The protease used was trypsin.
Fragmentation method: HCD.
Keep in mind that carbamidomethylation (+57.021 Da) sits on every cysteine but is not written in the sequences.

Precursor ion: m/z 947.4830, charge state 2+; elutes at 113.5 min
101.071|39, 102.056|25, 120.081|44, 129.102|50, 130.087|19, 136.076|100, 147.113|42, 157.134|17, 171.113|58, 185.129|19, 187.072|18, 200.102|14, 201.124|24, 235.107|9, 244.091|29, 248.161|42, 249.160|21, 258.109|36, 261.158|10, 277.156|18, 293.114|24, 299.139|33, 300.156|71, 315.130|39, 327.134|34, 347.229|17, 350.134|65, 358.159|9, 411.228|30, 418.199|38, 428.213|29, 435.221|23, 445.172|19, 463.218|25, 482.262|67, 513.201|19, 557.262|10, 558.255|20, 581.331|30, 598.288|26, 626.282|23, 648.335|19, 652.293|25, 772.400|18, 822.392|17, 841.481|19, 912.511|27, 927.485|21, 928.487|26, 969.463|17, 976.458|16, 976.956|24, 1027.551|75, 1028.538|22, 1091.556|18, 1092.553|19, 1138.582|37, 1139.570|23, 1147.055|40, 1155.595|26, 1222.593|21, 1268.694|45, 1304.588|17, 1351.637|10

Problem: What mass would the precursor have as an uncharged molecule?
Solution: A neutral mass of 1892.951 Da follows from (m/z − 1.00728) × 2.

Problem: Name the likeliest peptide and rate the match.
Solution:
1) LGEYYLQN(+0.98)AFLVAYTK, 0.99

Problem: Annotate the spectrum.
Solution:
ion	m/z
Q immonium	101.071
E immonium	102.056
F immonium	120.081
y1-H2O	129.102
y1-NH3	130.087
Y immonium	136.076
y1	147.113
b2	171.113
int GE	187.072
int AY	235.107
int QN(+0.98)	244.091
y2	248.161
int YL-CO	249.160
int FL	261.158
int YL	277.156
int EY	293.114
int YY-CO	299.139
b3	300.156
int QN(+0.98)A	315.130
int YY	327.134
int GEY	350.134
y3	411.228
int LQN(+0.98)A	428.213
a4	435.221
b4	463.218
y4	482.262
int GEYY	513.201
y5	581.331
a5	598.288
b5	626.282
y7	841.481
y8	912.511
y9	1027.551
y10-NH3	1138.582
y10	1155.595
y11	1268.694

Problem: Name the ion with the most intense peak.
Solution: The peak at m/z 136.076 is the ion Y immonium, which here means the immonium ion of tyrosine.